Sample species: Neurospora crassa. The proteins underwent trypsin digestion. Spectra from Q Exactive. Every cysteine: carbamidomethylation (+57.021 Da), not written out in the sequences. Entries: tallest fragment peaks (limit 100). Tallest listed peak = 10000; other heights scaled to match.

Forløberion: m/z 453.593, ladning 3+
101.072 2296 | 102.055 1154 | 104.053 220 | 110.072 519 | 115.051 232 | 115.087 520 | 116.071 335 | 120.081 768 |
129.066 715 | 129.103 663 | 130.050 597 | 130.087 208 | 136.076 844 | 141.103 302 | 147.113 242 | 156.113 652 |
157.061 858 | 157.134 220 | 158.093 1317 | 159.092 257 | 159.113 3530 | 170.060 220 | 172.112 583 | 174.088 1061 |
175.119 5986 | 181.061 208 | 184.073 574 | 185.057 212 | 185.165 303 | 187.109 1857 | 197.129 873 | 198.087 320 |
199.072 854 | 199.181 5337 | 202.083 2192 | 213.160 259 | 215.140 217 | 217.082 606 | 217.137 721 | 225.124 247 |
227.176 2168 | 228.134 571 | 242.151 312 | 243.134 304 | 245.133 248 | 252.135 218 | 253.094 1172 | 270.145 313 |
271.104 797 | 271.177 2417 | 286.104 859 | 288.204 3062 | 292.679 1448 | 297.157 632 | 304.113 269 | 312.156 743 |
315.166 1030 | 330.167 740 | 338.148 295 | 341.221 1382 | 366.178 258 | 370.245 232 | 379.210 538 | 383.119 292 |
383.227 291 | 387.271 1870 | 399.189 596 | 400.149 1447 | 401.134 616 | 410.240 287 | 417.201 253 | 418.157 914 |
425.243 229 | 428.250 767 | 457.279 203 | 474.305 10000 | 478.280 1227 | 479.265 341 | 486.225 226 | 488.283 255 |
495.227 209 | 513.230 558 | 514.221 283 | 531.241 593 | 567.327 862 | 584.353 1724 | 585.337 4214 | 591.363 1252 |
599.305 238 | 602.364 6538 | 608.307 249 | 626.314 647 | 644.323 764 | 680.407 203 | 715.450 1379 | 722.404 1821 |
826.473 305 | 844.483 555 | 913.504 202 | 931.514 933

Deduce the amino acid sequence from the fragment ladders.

Precursor m/z = 453.593, charge = 3+, neutral mass = 1357.757 Da.

y ions: C-terminus first, starting mass water plus a proton (19.018):
y1 175.119: +156.101 = R
y2 288.204: +113.085 = L/I
y3 387.271: +99.067 = V
y4 474.305: +87.034 = S
y5 602.364: +128.059 = Q
y6 715.450: +113.086 = L/I
y7 844.483: +129.033 = E
y8 931.514: +87.031 = S
The last y ion falls 427.25 short of MH+, which corresponds to residues not identified by this step

b-ion series, N-terminus onward, starting at 1.007 (a proton):
b2 227.176: +226.169 = maybe L/I + L/I
b3 341.221: +114.045 = N
b4 428.250: +87.029 = S
b6 644.323: +216.073 = a gap that fits D + T, or E + S (order open)

Putting the steps together: (226.169 Da)NSSELQSVLR. This is not a full sequence. Leu and Ile weigh the same, so both are written L.

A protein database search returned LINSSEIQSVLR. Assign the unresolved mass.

226.169: LI, 226.168 by calculation
Whole peptide: calculated 1357.757 Da, measured 1357.757.

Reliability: confident
Assignments: imm Q = 101.072; imm E = 102.055; y1-NH3 = 158.093; internal SV-CO = 159.113; internal NS-CO = 174.088; y1 = 175.119; internal NS-H2O = 184.073; internal VL-CO = 185.165; internal SV = 187.109; internal SE-H2O = 199.072; a2 = 199.181; internal NS = 202.083; internal VL = 213.160; internal EI-CO = 215.140; internal SE = 217.082; internal EI-H2O = 225.124; b2 = 227.176; internal IN = 228.134; internal IQ = 242.151; internal EI = 243.134; y2-NH3 = 271.177; internal SSE-H2O = 286.104; y2 = 288.204; y5-H2O++ = 292.679; internal INS-H2O = 297.157; internal SSE = 304.113; internal SEI-H2O = 312.156; internal INS = 315.166; internal SEI = 330.167; b3 = 341.221; y3-NH3 = 370.245; y3 = 387.271; b4-H2O = 410.240; internal SSEI = 417.201; internal NSSE = 418.157; b4 = 428.250; y4-NH3 = 457.279; y4 = 474.305; y5-H2O = 584.353; y5-NH3 = 585.337; y5 = 602.364; b6-H2O = 626.314; b6 = 644.323; y6 = 715.450; y7-H2O = 826.473; y7 = 844.483; y8-H2O = 913.504; y8 = 931.514